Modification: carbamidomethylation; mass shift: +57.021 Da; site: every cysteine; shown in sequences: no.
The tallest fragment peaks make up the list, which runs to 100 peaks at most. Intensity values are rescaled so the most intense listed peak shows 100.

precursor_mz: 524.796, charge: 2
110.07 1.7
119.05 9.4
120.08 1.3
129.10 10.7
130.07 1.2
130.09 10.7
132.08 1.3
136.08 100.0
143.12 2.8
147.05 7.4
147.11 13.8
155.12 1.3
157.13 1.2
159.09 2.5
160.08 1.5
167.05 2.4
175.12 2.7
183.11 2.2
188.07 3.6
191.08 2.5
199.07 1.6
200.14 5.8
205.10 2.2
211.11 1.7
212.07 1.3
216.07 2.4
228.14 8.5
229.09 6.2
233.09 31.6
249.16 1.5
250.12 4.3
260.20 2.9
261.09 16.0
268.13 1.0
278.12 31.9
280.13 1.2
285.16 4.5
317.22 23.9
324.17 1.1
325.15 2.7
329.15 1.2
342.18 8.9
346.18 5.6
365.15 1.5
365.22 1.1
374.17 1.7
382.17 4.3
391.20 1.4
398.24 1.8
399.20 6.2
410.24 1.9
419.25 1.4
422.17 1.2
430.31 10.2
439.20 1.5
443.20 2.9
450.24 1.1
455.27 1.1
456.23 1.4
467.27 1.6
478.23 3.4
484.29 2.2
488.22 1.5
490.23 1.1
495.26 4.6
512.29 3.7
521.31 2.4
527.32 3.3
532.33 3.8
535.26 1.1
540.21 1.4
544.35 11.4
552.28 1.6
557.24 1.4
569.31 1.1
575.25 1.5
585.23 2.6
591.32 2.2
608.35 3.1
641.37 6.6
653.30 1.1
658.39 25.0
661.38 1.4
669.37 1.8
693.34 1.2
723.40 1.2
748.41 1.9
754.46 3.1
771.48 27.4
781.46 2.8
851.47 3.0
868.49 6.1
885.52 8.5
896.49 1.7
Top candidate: YNINNIGIK - secure
Mods: none
Share of listed intensity explained: 68%
Bond coverage: 8 of 8
Protein's organism: Homo sapiens
Neutral mass: 1047.577 Da
Residues the ladder does not order: none
Identified fragments: 147.11 is y1 +K; 260.20 is y2 +I; 317.22 is y3 +G; 430.31 is y4 +I; 544.35 is y5 +N; 658.39 is y6 +N; 771.48 is y7 +I; 885.52 is y8 +N; 278.12 is b2 +YN; 391.20 is b3 +I; 129.10 is y1-H2O; 130.09 is y1-NH3; 527.32 is y5-NH3; 641.37 is y6-NH3; 754.46 is y7-NH3; 868.49 is y8-NH3; 261.09 is b2-NH3; 374.17 is b3-NH3; 488.22 is b4-NH3; 250.12 is a2; 200.14 is internal NI-CO; 228.14 is internal NI; 229.09 is internal NN; 285.16 is internal NIG; 342.18 is internal NIN; 398.24 is internal NIGI; 399.20 is internal NNIG; 455.27 is internal INNI; 456.23 is internal NINN; 136.08 is imm(Y)

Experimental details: The sample was prepared from Homo sapiens. The fragmentation method was HCD.